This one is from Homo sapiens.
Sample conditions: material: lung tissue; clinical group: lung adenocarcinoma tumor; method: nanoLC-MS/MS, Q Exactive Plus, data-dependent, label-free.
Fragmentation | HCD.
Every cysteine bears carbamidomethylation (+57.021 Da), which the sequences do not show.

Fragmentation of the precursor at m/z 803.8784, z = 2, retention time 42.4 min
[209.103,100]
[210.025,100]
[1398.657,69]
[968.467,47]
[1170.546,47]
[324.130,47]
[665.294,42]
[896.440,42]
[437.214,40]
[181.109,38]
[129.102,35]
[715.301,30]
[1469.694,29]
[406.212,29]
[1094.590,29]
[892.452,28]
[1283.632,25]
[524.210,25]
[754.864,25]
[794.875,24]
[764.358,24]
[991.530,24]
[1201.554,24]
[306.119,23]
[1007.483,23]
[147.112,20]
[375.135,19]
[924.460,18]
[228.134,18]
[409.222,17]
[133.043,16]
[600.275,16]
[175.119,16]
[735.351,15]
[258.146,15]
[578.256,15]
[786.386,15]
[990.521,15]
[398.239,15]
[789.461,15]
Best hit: HADIYDKVSGDMQK
Probability correct: 99%
Modified residues: none | Molecular formula: C68H107N19O24S | Theoretical neutral mass: 1605.7457 Da | Precursor mass error: -2.2 ppm | Source protein: 14 kDa phosphohistidine phosphatase (PHPT1, Q9NRX4) | Position in protein: 53-66 | Species: Homo sapiens | Observed mass: 1605.742 Da | Order not shown by the fragments: G10-D11, M12-Q13
What each peak is:
* 147.112 = y1
* 406.212 = y3
* 578.256 = y5
* 665.294 = y6
* 764.358 = y7
* 892.452 = y8
* 1007.483 = y9
* 1170.546 = y10
* 1283.632 = y11
* 1398.657 = y12
* 1469.694 = y13
* 735.351 = y13^2
* 209.103 = b2
* 324.130 = b3
* 437.214 = b4
* 600.275 = b5
* 715.301 = b6
* 1201.554 = b11
* 129.102 = y1-H2O
* 258.146 = y2-NH3
* 306.119 = b3-H2O
* 924.460 = b8-H2O
* 181.109 = a2
* 409.222 = a4
* 794.875 = precursor-H2O^2
* 375.135 = internal DMQ